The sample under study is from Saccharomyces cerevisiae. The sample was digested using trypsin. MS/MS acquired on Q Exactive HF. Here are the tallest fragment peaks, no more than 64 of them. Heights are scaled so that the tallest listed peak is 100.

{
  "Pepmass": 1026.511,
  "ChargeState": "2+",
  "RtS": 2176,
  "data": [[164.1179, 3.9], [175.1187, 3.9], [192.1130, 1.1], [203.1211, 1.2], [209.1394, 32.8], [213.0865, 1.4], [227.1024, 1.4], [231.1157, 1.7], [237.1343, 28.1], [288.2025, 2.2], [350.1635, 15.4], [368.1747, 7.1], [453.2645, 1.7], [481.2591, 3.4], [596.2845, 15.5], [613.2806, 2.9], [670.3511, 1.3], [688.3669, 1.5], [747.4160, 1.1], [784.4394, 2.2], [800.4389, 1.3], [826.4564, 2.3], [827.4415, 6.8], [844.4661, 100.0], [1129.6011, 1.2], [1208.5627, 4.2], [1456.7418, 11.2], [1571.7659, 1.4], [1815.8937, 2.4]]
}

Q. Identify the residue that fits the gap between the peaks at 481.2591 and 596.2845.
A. With a residue mass of 115.0269, aspartate (D) matches the gap of 115.0254.

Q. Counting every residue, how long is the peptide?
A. The peptide is 18 residues long.

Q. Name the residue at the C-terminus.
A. Arginine, i.e. R.

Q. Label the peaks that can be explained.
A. 175.1187 (y1 +R) | 288.2025 (y2 +L) | 747.4160 (y6) | 844.4661 (y7 +P) | 1129.6011 (y10 +GLD) | 1456.7418 (y13 +PET) | 1571.7659 (y14 +D) | 1815.8937 (y16 +ML) | 237.1343 (b2 +HV) | 368.1747 (b3 +M) | 481.2591 (b4 +L) | 596.2845 (b5 +D) | 1208.5627 (b11) | 826.4564 (y7-H2O) | 827.4415 (y7-NH3) | 350.1635 (b3-H2O) | 209.1394 (a2) | 453.2645 (a4) | 203.1211 (int VM-CO) | 213.0865 (int DP) | 227.1024 (int PE) | 231.1157 (int VM) | 613.2806 (int PETGLD) | 670.3511 (int PPNFTL)

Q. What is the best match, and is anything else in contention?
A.
1. HVMLDPETGLDPPNFTLR (99%)

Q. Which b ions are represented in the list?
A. b2, b3, b4, b5 and b11.

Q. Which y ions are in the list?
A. y1, y2, y6, y7, y10, y13, y14 and y16.